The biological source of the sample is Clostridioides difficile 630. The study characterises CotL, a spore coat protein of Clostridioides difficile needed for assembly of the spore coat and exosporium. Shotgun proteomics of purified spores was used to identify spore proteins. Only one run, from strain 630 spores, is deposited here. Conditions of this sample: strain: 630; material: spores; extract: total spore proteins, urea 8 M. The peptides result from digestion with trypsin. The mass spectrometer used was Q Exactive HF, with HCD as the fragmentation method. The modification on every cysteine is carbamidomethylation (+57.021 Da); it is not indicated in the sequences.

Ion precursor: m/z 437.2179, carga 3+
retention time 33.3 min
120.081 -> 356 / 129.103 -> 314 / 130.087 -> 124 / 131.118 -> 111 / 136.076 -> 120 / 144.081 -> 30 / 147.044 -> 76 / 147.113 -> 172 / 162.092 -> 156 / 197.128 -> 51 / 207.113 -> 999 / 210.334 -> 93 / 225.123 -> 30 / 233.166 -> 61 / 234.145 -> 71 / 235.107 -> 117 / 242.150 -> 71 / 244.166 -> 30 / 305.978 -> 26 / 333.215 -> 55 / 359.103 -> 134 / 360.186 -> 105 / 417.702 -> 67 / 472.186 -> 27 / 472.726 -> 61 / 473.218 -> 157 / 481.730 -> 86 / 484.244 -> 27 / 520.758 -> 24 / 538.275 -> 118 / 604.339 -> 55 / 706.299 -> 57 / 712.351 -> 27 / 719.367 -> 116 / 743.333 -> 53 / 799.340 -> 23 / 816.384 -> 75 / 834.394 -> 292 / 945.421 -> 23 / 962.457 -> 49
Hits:
#1 SFLQN[+0.9840]DRDVSK 99%
Intensity explained: 76%
Annotated peaks:
120.081 -> 356 [immonium F] / 129.103 -> 314 [y1-H2O] / 130.087 -> 124 [y1-NH3] / 131.118 -> 111 [none] / 136.076 -> 120 [none] / 144.081 -> 30 [none] / 147.044 -> 76 [none] / 147.113 -> 172 [y1] / 162.092 -> 156 [none] / 197.128 -> 51 [none] / 207.113 -> 999 [a2] / 210.334 -> 93 [none] / 225.123 -> 30 [none] / 233.166 -> 61 [none] / 234.145 -> 71 [y2] / 235.107 -> 117 [b2] / 242.150 -> 71 [LQ internal] / 244.166 -> 30 [none] / 305.978 -> 26 [none] / 333.215 -> 55 [y3] / 359.103 -> 134 [none] / 360.186 -> 105 [y6^2] / 417.702 -> 67 [y7^2] / 472.186 -> 27 [none] / 472.726 -> 61 [y8-H2O^2] / 473.218 -> 157 [y8-NH3^2] / 481.730 -> 86 [y8^2] / 484.244 -> 27 [none] / 520.758 -> 24 [none] / 538.275 -> 118 [y9^2] / 604.339 -> 55 [y5] / 706.299 -> 57 [b6] / 712.351 -> 27 [none] / 719.367 -> 116 [y6] / 743.333 -> 53 [none] / 799.340 -> 23 [none] / 816.384 -> 75 [y7-H2O] / 834.394 -> 292 [y7] / 945.421 -> 23 [y8-NH3] / 962.457 -> 49 [y8]